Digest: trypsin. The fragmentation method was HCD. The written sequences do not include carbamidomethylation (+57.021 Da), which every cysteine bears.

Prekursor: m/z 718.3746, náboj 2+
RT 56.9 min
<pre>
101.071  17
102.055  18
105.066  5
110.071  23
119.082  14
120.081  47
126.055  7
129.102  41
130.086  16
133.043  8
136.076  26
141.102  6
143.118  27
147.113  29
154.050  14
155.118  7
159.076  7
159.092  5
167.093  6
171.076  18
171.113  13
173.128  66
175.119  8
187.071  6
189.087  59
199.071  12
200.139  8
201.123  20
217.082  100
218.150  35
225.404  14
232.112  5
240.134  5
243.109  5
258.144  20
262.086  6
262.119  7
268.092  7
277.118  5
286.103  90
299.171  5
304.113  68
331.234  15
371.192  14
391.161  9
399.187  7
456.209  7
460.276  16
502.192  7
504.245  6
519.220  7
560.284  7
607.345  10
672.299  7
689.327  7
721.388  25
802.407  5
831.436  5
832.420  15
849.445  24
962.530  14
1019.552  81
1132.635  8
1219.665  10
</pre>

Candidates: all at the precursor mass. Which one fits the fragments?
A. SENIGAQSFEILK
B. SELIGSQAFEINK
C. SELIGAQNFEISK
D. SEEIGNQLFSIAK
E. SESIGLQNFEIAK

E; SESIGLQNFEIAK.

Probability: 0.99
Assigned peaks: 217.082 b2; 286.103 b3-H2O; 1019.552 y9; 304.113 b3; 189.087 a2; 120.081 F immonium; 129.102 y1-H2O; 218.150 y2; 147.113 y1; 143.118 internal IG-CO; 721.388 y6; 849.445 y7; 201.123 y2-NH3; 258.144 internal SIG; 102.055 E immonium; 101.071 Q immonium; 460.276 y4; 130.086 y1-NH3; 832.420 y7-NH3; 331.234 y3; 962.530 y8; 171.113 internal IG; 199.071 b2-H2O; 607.345 y5; 1219.665 y11; 391.161 internal NFE; 200.139 y2-H2O; 1132.635 y10; 399.187 b4-H2O; 456.209 b5-H2O; 262.119 internal NF; 519.220 internal QNFE; 504.245 internal NFEI; 277.118 internal FE; 240.134 internal SIG-H2O; 299.171 internal GLQ; 831.436 y7-H2O; 243.109 internal QN